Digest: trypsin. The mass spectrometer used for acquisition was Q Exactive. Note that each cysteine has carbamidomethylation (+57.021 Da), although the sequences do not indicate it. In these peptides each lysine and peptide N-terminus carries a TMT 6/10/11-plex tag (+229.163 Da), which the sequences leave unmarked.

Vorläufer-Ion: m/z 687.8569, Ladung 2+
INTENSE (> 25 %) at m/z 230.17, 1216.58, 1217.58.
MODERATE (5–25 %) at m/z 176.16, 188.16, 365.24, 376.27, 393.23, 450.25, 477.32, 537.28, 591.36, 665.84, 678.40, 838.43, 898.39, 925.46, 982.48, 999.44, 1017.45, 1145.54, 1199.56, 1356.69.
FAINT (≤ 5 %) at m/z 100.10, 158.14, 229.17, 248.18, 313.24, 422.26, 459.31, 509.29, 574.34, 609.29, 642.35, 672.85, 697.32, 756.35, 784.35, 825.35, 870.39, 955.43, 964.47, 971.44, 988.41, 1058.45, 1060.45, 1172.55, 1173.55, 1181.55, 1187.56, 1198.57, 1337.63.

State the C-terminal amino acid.
It is lysine (K).

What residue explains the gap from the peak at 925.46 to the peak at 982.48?
Between the peaks lies a gap of 57.02, matching glycine (G), for which the residue mass is 57.02.

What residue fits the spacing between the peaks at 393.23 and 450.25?
Gap 57.02: glycine (G), residue mass 57.02.

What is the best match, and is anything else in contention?
YGSCSNTK
Chance of being right: 99%

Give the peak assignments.
376.27 y1
477.32 y2
591.36 y3
678.40 y4
838.43 y5
925.46 y6
982.48 y7
393.23 b1
450.25 b2
537.28 b3
697.32 b4
784.35 b5
898.39 b6
999.44 b7
459.31 y2-H2O
574.34 y3-NH3
964.47 y7-H2O
365.24 a1
422.26 a2
509.29 a3
756.35 a5
870.39 a6
971.44 a7
230.17 cleaved tag

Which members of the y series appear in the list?
y1, y2, y3, y4, y5, y6 and y7.

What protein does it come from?
Major facilitator superfamily (MFS) profile domain-containing protein (NEMVEDRAFT_v1g109190, A7S8U0), residues 119 to 126; the same sequence is also encoded elsewhere (other genes: 1).